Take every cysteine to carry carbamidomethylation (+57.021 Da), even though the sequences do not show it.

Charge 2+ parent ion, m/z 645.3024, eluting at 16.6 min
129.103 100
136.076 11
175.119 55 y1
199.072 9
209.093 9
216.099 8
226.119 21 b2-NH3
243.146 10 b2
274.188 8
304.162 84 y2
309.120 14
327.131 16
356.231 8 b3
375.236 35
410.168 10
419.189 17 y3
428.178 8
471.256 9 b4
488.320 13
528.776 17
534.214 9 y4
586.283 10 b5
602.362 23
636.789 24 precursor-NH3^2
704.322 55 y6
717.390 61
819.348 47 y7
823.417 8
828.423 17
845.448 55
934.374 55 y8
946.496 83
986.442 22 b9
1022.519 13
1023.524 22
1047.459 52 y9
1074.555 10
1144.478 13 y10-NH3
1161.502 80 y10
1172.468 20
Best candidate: KNLDDGIDDER
Assignment confidence: firm
Chemical formula: C51H84N16O23; Monoisotopic mass: 1288.5895 Da; Matched intensity: 50%; Cleavages seen: 9 of 10; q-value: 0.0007; Order taken from the database: G6-I7

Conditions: The specimen is from Homo sapiens. Experimental condition: material: stress granule immunoprecipitate; genotype: FUS P525L; treatment: anti-GFP pull-down (GFP-G3BP1); stress: sodium arsenite 0.5 mM. The digesting enzyme was trypsin. Acquisition details: instrument Orbitrap Exploris 480, fragmentation HCD.